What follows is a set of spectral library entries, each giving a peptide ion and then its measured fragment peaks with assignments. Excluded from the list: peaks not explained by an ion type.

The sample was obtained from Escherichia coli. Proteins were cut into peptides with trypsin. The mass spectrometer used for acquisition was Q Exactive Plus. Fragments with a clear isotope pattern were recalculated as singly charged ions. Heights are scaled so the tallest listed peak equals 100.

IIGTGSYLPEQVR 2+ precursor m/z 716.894
175.119: 8 "y1"
199.181: 47 "a2"
227.176: 15 "b2"
284.197: 4 "b3"
628.342: 59 "y5"
651.351: 2 "y12-H2O^2+"
741.431: 21 "y6"
904.484: 12 "y7"
991.521: 16 "y8"
1048.541: 31 "y9"
1188.594: 2 "y11-H2O"
1189.582: 3 "y11-NH3"
1206.614: 100 "y11"
Reliability: 99%

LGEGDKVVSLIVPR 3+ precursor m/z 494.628
171.112: 8 "b2"
197.128: 8 "internal VP"
255.144: 8 "y2-NH3"
272.172: 22 "y2"
371.241: 27 "y3"
484.323: 42 "y4"
597.403: 6 "y5"
684.434: 33 "y6"
699.362: 18 "b7"
783.506: 12 "y7"
882.585: 13 "y8"
885.476: 5 "b9"
998.532: 6 "b10"
1368.792: 100 "y13"
Reliability: 99%

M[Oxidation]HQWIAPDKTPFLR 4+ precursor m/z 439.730
110.072: 7 "imm. H"
120.081: 16 "imm. F"
175.119: 12 "y1"
213.087: 12 "internal PD"
285.102: 13 "b2"
300.120: 10 "b4^2+"
413.158: 26 "b3"
442.231: 7 "internal PDKT"
513.792: 8 "y9-H2O^2+"
532.324: 52 "y4"
599.239: 43 "b4"
633.368: 26 "y5"
761.473: 11 "y6"
973.541: 100 "y8"
1044.586: 70 "y9"
Reliability: 99%